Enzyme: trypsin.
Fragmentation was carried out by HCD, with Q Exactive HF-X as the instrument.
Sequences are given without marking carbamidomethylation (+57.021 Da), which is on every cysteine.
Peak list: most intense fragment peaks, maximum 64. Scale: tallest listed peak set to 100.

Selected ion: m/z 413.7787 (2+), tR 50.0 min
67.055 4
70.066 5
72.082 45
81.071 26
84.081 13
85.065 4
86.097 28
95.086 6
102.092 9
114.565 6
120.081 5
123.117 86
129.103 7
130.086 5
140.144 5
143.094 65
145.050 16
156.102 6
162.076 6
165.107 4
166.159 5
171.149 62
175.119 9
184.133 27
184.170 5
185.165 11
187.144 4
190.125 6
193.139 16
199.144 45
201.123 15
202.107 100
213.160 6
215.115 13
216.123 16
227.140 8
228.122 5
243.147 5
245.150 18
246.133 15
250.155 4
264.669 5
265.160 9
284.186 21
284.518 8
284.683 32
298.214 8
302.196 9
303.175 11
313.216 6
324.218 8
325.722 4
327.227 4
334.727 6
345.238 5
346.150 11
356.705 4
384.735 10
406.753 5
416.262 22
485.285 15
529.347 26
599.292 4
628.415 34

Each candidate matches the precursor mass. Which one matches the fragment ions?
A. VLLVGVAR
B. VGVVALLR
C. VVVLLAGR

Result: C, VVVLLAGR.

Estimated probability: 0.99
Labelled peaks:
  72.082 immonium V
  86.097 immonium L/I
  171.149 a2
  175.119 y1
  199.144 b2
  215.115 y2-NH3
  298.214 b3
  303.175 y3
  416.262 y4
  529.347 y5
  628.415 y6